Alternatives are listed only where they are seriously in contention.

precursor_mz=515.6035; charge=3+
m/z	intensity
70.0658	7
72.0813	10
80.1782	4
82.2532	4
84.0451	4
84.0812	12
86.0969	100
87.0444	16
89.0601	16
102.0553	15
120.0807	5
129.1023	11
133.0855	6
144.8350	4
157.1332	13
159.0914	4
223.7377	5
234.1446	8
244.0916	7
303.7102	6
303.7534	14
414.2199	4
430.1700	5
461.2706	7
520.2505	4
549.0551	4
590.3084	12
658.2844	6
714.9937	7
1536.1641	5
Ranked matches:
1) QDWVELAIENLSK | 99%
Modified residues: none | Chemical formula: C69H109N17O23 | Error: +0.3 ppm | Precursor neutral mass: 1543.789 Da | Stretches of unproven order: Q1-D2, V4-E5, L6-I8, N10-L11, S12-K13
What each peak is: y2 = 234.14, y4 = 461.27, y5 = 590.31, b2 = 244.09, b3 = 430.17, b5 = 658.28, y1-H2O = 129.10, imm V = 72.08, imm E-H2O = 84.05, imm K-NH3 = 84.08, imm L/I = 86.10, imm E = 102.06, imm W = 159.09

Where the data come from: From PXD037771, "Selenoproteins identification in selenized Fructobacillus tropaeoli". The sample material stems from Fructobacillus tropaeoli. The study examines how the lactic acid bacterium Fructobacillus tropaeoli CRL 2034 makes selenoproteins. Cells were grown with 0 or 5 ppm selenium, and their cell-free extracts were separated by size-exclusion chromatography with selenium detection by ICP-MS. The main selenium peak was then digested and analysed by shotgun proteomics. Peptides were generated by digestion with trypsin. Instrument: Q Exactive HF; fragmentation: HCD.